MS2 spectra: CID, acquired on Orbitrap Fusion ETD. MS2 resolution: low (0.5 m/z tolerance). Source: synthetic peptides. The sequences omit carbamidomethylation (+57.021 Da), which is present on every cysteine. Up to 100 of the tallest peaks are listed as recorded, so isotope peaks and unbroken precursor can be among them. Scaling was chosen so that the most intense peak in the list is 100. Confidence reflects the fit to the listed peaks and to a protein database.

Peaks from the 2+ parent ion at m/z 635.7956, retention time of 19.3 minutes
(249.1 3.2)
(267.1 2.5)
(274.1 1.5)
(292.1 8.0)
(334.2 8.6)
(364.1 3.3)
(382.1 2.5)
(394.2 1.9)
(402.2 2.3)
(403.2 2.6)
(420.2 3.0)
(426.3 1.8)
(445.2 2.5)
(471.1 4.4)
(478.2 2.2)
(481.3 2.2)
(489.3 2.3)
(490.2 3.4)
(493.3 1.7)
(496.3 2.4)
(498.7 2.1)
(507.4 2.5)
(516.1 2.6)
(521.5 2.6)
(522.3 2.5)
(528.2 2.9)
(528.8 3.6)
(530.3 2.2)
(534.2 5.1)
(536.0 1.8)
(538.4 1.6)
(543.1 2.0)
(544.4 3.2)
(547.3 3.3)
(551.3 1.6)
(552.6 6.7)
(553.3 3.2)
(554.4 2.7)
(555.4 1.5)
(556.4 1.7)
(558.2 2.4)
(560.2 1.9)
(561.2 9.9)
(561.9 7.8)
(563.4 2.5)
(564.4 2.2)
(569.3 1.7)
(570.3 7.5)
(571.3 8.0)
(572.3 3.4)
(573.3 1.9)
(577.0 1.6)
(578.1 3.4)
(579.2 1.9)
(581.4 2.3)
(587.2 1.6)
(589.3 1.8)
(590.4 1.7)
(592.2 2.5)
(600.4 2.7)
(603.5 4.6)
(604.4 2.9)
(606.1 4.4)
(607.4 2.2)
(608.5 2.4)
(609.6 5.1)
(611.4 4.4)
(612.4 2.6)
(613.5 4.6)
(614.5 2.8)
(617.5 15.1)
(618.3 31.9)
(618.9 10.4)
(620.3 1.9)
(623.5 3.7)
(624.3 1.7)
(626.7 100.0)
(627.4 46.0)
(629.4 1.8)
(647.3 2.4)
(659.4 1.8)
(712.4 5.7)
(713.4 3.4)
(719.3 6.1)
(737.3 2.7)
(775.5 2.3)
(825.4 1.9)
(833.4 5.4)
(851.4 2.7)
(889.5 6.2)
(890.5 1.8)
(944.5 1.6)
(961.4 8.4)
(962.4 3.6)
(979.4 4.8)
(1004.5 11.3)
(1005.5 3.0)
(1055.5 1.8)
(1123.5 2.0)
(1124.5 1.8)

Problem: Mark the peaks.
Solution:
y2 +CL	292.1
y3 +Q	420.2
y4 +N	534.2
y5 +L	647.3
y7 +NK	889.5
y8 +D	1004.5
y9^2 +H	571.3
b2 +EH	267.1
b3 +D	382.1
b4 +N	496.3
b6 +KL	737.3
b7 +N	851.4
b8 +Q	979.4
y3-H2O	402.2
y3-NH3	403.2
b2-H2O	249.1
b3-H2O	364.1
b4-H2O	478.2
b6-H2O	719.3
b7-H2O	833.4
b8-H2O	961.4
precursor-H2O^2	626.7
y7+i	890.5
y8+i	1005.5

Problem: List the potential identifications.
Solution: EHDNKLNQCL 99%

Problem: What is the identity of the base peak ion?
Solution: That peak, m/z 626.7, is precursor-H2O^2: the whole peptide after loss of water.